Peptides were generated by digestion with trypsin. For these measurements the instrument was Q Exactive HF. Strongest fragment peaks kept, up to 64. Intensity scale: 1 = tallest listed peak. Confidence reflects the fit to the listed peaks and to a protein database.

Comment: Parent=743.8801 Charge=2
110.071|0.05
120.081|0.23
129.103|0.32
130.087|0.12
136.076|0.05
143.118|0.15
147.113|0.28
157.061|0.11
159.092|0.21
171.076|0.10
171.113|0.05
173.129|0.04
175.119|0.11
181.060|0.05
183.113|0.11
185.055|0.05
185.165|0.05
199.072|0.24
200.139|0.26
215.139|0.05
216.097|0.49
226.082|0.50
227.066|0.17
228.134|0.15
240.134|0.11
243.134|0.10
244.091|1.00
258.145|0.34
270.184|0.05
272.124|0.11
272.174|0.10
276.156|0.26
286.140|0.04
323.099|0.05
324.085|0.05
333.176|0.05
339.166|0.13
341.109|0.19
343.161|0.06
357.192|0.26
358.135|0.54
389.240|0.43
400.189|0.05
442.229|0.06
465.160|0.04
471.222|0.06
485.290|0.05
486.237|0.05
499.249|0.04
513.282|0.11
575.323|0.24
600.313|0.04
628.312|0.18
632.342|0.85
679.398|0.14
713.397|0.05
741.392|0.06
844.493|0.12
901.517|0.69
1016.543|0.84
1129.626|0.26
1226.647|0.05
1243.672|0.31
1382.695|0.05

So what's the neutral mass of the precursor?
Neutral mass: 1485.746 Da; formula: (m/z − 1.00728) × 2.

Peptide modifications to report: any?
No, nothing to report.

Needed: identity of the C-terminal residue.
K = lysine.

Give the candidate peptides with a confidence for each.
NENLDGVIGWIEK
Confidence: firm, 99%

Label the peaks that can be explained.
  244.091 b2
  632.342 y5
  1016.543 y9
  901.517 y8
  358.135 b3
  226.082 b2-18
  216.097 a2
  389.240 y3
  258.145 y2-18
  129.103 y1-18
  1243.672 y11
  147.113 y1
  1129.626 y10
  357.192 int IGW
  276.156 y2
  200.139 int NL-28
  575.323 y4
  159.092 immonium W
  341.109 b3-17
  227.066 b2-17
  228.134 int NL
  143.118 int IG-28
  130.087 y1-17
  844.493 y7
  272.124 int DGV
  243.134 int IE
  343.161 int NLD
  471.222 b4
  215.139 int IE-28
  1226.647 y11-17
  486.237 int GWIE
  171.113 int IG
  270.184 int GVI
  286.140 int LDG

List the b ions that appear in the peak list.
b2, b3 and b4.